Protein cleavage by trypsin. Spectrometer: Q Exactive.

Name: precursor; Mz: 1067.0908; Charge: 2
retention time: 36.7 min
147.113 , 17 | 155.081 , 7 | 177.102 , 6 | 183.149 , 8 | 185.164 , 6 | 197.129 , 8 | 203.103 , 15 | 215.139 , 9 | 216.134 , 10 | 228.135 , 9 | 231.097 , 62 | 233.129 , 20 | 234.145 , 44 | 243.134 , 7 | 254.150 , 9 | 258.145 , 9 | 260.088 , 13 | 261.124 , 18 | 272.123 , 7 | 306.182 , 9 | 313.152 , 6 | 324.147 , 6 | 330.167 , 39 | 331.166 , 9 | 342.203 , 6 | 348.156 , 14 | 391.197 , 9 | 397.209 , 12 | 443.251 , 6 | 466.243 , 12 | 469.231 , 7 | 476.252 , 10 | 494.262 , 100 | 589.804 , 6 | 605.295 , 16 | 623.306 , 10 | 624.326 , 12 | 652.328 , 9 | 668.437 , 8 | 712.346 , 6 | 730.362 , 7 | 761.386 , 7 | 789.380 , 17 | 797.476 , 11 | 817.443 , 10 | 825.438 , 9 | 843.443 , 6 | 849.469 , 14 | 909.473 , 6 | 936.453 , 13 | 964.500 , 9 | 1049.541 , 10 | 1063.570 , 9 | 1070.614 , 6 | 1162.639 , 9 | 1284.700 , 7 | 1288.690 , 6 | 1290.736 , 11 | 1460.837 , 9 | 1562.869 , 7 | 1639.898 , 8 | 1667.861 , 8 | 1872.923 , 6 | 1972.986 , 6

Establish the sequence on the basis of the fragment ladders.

For the precursor at m/z 1067.0908 in charge state 2+, the neutral mass is 2132.167 Da.

y series | from C-terminus | start H2O + H+ (19.018):
y1 147.113: +128.095 = K
y2 234.145: +87.032 = S
y3 397.209: +163.064 = Y
y4 494.262: +97.053 = P
y5 623.306: +129.044 = E
y7 849.469: +226.163 = possibly L/I + L/I
y8 964.500: +115.031 = D
y9 1063.570: +99.070 = V
y10 1162.639: +99.069 = V
y11 1290.736: +128.097 = K
y13 1460.837: +170.101 = a gap (could be A + V, or G + L/I, in either order)
Step from the last y ion to MH+: 672.34 = residues left unassigned

Reading from the N-terminal end, the b series starts at a proton (1.007):
b2 231.097: +230.090 = a gap (could be E + T, or M + V, in either order)
b3 330.167: +99.070 = V
b4 443.251: +113.084 = L/I
b 730.362: +287.111 = a gap (could be T + W, in either order)
b 843.443: +113.081 = L/I
b 1070.614: +227.171 = a gap (could be K + V, in either order)
b 1284.700: +214.086 = a gap (could be D + V, in either order)

Joining the ladders at b 443.251 and y 1460.837: 230.09 = a gap (could be E + T, or M + V, in either order)
Joining the ladders at b 730.362 and y 1460.837: 57.02 = G

Reading, N- to C-terminus: <gap 230.090>VL<gap 230.09>GLKVVD<gap 226.163>EPYSK (unresolved stretches are given as masses). L stands for leucine or isoleucine, which have the same mass.

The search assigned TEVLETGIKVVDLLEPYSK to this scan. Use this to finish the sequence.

230.090: TE, 230.090 by calculation
230.09: ET, 230.090 by calculation
226.163: LL, 226.168 by calculation
The peptide's calculated mass is 2132.162 Da.

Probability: 0.99
Fragment matches: y(4) = 494.262; b(2) = 231.097; y(2) = 234.145; b(3) = 330.167; int. PY-CO = 233.129; int. PY = 261.124; y(1) = 147.113; y(5)-H2O = 605.295; a(2) = 203.103; y(7) = 849.469; int. PYS = 348.156; y(3) = 397.209; y(11) = 1290.736; y(2)-H2O = 216.134; y(5) = 623.306; y(4)-H2O = 476.252; y(13) = 1460.837; y(9) = 1063.570; y(8) = 964.500; y(10) = 1162.639; b(8)-H2O = 825.438; int. LE-CO = 215.139; b(7) = 730.362; b(12) = 1284.700; int. LE = 243.134; b(10) = 1070.614; int. EVL = 342.203; b(7)-H2O = 712.346; b(8) = 843.443; b(4) = 443.251